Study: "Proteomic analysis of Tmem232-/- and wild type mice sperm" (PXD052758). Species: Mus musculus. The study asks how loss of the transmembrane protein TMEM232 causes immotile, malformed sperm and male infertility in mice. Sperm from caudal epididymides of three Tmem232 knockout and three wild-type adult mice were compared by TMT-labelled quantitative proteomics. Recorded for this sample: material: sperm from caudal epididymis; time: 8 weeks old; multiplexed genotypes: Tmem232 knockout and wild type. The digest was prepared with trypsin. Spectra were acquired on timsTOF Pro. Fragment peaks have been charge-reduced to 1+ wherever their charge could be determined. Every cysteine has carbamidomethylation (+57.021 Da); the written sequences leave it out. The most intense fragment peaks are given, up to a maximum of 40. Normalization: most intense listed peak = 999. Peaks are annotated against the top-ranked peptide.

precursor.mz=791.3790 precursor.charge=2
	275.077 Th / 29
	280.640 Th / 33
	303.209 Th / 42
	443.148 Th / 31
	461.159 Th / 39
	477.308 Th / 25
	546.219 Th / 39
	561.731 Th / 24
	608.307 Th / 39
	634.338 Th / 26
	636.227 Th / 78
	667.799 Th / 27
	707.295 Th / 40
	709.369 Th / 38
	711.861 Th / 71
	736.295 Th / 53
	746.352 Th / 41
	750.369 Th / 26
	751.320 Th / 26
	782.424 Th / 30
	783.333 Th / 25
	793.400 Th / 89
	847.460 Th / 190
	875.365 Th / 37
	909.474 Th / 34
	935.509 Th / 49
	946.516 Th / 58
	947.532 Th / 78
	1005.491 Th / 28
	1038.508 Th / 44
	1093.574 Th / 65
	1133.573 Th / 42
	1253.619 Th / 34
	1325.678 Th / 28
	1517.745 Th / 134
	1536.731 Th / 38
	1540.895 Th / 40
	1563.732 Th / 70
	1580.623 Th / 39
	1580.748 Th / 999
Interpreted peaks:
y2	303.209
y8	847.460
y9	946.516
y10	1093.574
y11	1253.619
b5	636.227
b8-H2O	875.365
Ranking:
  CPACFVGTITGDKR (probable)
Modifications: only the fixed ones
Molecular formula: C66H108N20O21S2
Calculated mass: 1580.7439 Da
Matched intensity: 17%
Cleavages seen: 5 of 13
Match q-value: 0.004
Protein: Phosphoribosylformylglycinamidine synthase (Pfas, Q5SUR0)
Residues: 584-597